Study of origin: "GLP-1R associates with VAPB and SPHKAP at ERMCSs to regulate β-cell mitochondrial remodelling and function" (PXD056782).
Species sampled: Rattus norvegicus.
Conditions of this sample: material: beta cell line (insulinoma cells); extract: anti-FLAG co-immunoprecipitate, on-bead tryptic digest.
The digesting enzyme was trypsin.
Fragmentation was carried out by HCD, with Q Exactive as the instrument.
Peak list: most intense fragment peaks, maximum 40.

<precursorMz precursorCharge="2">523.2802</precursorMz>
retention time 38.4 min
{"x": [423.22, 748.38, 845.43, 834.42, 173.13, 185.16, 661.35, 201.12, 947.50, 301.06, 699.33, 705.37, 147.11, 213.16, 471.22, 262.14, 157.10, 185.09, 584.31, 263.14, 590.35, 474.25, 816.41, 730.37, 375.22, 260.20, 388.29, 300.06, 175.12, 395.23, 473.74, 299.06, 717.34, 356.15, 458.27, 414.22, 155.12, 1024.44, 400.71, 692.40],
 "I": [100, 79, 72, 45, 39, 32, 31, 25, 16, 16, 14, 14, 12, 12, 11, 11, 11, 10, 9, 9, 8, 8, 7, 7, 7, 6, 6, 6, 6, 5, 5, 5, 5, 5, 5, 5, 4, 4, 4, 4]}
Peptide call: VTPSGTQIDK
Confidence: almost certain, 99%
Monoisotopic mass: 1044.5451 Da
Precursor error: +0.7 ppm
Share of listed intensity explained: 62%
Bonds covered: 7 of 9
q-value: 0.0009
Protein: SCY1 like pseudokinase 2 (Scyl2, A0A8I6AFM7)
Location: 637-646
Organism: Rattus norvegicus
Precursor neutral mass: 1044.546 Da
Peaks accounted for: 147.11: y1, 157.10: internal PS-CO, 173.13: a2, 185.09: internal PS, 201.12: b2, 262.14: y2, 375.22: y3, 414.22: y8-H2O^2, 423.22: y8^2, 471.22: internal PSGTQ, 473.74: y9^2, 661.35: y6, 730.37: y7-H2O, 748.38: y7, 845.43: y8